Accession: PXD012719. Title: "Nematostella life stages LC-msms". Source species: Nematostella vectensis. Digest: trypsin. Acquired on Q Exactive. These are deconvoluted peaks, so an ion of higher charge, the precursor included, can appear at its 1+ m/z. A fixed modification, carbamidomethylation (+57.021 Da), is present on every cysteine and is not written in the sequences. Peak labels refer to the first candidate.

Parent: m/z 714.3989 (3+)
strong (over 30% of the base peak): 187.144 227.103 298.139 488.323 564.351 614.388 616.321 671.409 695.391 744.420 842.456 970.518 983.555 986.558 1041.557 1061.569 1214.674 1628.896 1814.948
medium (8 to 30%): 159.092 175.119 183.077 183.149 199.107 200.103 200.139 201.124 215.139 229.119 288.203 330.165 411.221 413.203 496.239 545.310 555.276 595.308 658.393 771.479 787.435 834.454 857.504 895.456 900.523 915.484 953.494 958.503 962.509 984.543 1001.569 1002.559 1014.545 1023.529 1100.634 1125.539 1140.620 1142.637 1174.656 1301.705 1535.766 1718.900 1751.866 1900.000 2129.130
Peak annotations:
| m/z | ion |
|---|---|
| 175.12 | y1 +R |
| 288.20 | y2 +I |
| 564.35 | y4 +YI |
| 695.39 | y5 +M |
| 842.46 | y6 +F |
| 970.52 | y7 +Q |
| 1041.56 | y8 +A |
| 1140.62 | y9 +V |
| 488.32 | b4 |
| 787.44 | b7 +PSD |
| 900.52 | b8 +L |
| 1001.57 | b9 +T |
| 1100.63 | b10 +V |
| 953.49 | y7-NH3 |
| 983.56 | b9-H2O |
| 984.54 | b9-NH3 |
| 330.17 | int DLT |
| 413.20 | int PSDL |
Call: KFLVPSDLTVAQFMYIIR
P(correct): 99%
Modified residues: none
Molecular formula: C102H161N23O25S
Calculated mass: 2140.1755 Da
Backbone bonds with an ion: 11 of 17
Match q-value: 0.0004
Species: Nematostella vectensis
Stretches of unproven order: K1-V4, P5-D7, Y15-I16